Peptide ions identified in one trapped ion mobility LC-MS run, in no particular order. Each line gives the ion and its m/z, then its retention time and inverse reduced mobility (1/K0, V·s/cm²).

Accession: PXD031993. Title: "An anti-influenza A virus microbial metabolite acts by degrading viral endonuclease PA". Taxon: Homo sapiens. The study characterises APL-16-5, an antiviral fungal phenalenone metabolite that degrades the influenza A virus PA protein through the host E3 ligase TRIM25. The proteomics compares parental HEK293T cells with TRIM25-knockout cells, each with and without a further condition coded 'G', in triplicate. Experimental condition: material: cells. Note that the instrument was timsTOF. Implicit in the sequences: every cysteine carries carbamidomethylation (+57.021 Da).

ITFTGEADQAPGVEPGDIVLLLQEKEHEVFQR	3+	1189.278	82.9	1.239
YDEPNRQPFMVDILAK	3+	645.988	60.5	0.828
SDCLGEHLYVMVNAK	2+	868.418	48.5	1.129
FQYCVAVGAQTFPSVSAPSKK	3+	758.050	51.5	1.040
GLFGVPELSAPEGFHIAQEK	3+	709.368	73.3	0.968
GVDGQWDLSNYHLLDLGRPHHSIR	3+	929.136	54.8	1.044
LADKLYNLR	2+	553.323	27.4	0.920
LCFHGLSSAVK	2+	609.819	32.9	0.954
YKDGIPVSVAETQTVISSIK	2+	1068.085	62.0	1.232
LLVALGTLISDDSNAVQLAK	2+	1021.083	81.4	1.262
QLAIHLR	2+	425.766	25.1	0.794
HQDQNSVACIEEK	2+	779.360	11.6	1.017
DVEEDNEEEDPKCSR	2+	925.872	7.4	1.104
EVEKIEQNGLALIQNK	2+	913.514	67.9	1.155
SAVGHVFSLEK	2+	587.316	30.3	0.926
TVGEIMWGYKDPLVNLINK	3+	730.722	78.0	0.900
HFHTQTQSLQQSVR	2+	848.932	10.6	1.092
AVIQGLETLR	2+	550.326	44.9	0.902
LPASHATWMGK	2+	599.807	21.2	0.947
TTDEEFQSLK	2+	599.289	24.6	0.922
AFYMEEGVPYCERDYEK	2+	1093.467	43.2	1.224
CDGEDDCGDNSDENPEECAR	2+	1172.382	10.3	1.153
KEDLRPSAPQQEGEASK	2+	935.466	7.9	1.126
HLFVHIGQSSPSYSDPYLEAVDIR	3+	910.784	60.5	1.005
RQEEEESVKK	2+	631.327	3.8	0.905
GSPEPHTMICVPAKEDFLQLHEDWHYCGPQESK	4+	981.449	55.4	1.091
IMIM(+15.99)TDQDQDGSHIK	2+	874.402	20.5	1.123
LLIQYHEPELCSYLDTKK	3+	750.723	53.1	1.001
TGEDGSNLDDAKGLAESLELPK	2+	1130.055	62.7	1.283
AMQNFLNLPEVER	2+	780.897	65.1	1.032
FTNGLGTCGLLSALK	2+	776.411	72.0	1.044
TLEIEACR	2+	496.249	22.9	0.870
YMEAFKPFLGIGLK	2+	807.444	73.4	1.129
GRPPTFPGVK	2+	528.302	20.8	0.875